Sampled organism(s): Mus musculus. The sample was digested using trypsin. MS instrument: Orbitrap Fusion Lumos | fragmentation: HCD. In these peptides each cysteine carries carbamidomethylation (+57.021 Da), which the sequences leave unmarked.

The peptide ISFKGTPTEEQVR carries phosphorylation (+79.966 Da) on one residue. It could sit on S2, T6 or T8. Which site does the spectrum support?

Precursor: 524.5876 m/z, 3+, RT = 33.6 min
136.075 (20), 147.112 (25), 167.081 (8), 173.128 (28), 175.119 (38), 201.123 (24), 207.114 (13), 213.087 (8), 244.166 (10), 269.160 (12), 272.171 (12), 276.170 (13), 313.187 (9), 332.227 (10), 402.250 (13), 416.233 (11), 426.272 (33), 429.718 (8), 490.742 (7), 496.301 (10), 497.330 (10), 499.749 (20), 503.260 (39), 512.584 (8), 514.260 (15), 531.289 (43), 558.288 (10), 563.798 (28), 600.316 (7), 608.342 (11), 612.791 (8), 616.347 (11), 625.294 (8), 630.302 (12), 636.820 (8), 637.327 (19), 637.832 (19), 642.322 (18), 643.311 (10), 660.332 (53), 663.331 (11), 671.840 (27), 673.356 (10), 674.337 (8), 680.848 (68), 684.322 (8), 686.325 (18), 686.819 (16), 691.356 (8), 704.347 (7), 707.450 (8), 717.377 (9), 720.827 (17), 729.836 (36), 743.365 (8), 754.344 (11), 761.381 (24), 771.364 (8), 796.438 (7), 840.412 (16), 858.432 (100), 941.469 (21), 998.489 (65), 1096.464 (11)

The location is T6: ISFKGT[Phospho]PTEEQVR. The modification must be on T6, not on T8, to fit y7++ at 429.718, y6 at 761.381 and y7 at 858.432. Supporting ion data: b2 at 201.123, y11++ at 686.325 and y9 at 1096.464. Fit: T6, not S2.

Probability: 0.99
Fragment annotation: 173.128 a2; 175.119 y1; 201.123 b2; 276.170 internal FK; 402.250 y3; 429.718 y7++; 499.749 y9-H3PO4++; 514.260 y4-NH3; 531.289 y4; 563.798 y10-H3PO4++; 612.791 y10++; 616.347 b6-H3PO4; 637.327 y11-H3PO4++; 637.832 y11-H3PO4++ isotope; 642.322 y5-H2O; 643.311 y5-NH3; 660.332 y5; 680.848 y12-H3PO4++; 684.322 internal PTEEQV; 686.325 y11++; 720.827 y12-H2O++; 729.836 y12++; 743.365 y6-H2O; 761.381 y6; 840.412 y7-H2O; 858.432 y7; 941.469 y8-H3PO4; 998.489 y9-H3PO4; 1096.464 y9